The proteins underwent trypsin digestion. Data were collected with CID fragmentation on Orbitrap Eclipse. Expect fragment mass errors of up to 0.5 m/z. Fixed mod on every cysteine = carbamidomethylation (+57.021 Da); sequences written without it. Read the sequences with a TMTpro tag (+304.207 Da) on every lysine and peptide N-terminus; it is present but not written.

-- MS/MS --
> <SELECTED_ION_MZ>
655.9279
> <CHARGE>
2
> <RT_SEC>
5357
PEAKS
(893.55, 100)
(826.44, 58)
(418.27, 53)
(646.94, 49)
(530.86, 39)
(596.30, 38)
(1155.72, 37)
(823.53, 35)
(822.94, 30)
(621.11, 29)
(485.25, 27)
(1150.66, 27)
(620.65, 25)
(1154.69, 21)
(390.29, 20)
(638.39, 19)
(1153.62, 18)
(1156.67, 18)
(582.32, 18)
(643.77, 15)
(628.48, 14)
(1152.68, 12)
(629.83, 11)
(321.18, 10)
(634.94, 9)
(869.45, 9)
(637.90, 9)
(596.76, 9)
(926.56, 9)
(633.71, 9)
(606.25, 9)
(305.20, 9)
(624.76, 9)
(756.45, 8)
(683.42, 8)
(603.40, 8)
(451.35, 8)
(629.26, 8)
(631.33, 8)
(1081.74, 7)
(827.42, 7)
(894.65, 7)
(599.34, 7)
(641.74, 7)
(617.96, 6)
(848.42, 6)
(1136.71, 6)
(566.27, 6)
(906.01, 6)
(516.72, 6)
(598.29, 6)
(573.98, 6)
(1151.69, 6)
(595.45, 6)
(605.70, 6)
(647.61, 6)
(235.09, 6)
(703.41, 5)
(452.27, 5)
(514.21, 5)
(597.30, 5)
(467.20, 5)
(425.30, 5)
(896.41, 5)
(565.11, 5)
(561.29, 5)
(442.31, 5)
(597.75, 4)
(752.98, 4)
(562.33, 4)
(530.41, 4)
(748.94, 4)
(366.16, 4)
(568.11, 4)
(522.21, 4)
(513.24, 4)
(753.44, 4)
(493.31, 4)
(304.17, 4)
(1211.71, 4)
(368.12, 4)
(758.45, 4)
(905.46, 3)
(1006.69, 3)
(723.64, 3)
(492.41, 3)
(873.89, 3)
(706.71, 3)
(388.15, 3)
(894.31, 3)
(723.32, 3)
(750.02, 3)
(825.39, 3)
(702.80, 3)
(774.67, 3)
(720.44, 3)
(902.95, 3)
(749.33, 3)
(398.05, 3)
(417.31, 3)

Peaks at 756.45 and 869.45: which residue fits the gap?
The spacing comes out at 113.00. That corresponds to leucine or isoleucine (L/I), residue mass 113.08.

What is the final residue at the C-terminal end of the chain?
R (arginine).

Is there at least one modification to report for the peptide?
No reportable modification.

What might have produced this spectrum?
LPLGALGPLR [0.95]

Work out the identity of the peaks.
a(1)+ (390.29); b(1)+ (418.27); y(4)-NH3+ (425.30); y(4)+ (442.31); b(3)+ (628.48); prec-H2O++ (646.94); y(7)+ (683.42); b(5)+ (756.45); b(6)+ (869.45); y(9)+ (893.55); b(7)+ (926.56); b(9)+ (1136.71)

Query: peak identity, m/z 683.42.
m/z 683.42 is due to y(7)+, that is, the last 7 residues (GALGPLR), charge 1+.

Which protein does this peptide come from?
Uncharacterized protein (KY5_1530c, A0A291Q4U0), residues 244 to 253.

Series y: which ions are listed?
y4, y7 and y9.